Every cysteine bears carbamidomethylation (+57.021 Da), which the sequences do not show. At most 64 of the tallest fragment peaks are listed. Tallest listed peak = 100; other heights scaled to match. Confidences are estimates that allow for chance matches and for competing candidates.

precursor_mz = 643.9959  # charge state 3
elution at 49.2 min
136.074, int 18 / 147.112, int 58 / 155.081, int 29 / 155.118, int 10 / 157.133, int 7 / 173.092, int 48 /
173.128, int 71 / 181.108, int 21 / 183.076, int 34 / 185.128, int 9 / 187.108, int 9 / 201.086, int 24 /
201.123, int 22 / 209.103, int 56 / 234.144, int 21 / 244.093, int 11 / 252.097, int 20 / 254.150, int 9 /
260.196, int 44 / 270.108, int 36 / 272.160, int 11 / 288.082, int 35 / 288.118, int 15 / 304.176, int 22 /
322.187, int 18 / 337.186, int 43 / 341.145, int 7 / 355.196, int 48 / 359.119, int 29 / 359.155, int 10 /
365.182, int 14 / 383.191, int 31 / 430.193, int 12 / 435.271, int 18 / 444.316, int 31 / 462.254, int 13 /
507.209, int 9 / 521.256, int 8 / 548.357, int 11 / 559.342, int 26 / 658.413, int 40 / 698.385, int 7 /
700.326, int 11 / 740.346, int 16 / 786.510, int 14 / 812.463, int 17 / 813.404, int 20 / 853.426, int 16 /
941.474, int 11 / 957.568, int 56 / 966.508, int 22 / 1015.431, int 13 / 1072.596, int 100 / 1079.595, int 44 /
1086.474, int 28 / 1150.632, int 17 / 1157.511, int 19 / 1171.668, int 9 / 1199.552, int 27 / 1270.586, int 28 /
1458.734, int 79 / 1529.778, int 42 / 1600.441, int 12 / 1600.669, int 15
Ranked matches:
1. EASLAGDDVDGNKVDALIK [99%]
Chemical formula: C81H136N22O32
Precursor mass error: -1.7 ppm
Explained intensity: 55%
Precursor neutral mass: 1928.966 Da
Residues whose order the peaks leave open: E1-A2, G6-D8, G11-N12, A16-L17
Fragment assignments: {"147.112": "y1", "157.133": "LA-CO internal", "173.092": "a2", "173.128": "SL-CO internal", "183.076": "b2-H2O", "185.128": "LA internal", "201.086": "b2", "201.123": "SL internal", "244.093": "AGD internal", "254.150": "ASL-H2O internal", "260.196": "y2", "270.108": "b3-H2O", "272.160": "ASL internal", "288.082": "GDD internal", "288.118": "b3", "359.119": "AGDD internal", "383.191": "b4-H2O", "444.316": "y4", "559.342": "y5", "658.413": "y6", "786.510": "y7", "957.568": "y9", "1072.596": "y10", "1171.668": "y11", "1458.734": "y14", "1529.778": "y15"}
Another precursor seems to contribute: HALIIYDDLSK [z=2] - b2 209.103, y2 234.144, b3 322.187, b4 435.271, y4 462.254, b5 548.357, y6 740.346, y7 853.426, b8 941.474, y8 966.508, y9 1079.595, y10 1150.632

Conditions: The material is from Schistosoma mansoni. Conditions of this sample: material: esophageal fragment of adult worm; time: adult, 45 days after mouse infection. Digestion enzyme: trypsin. Acquisition was done on Q Exactive HF.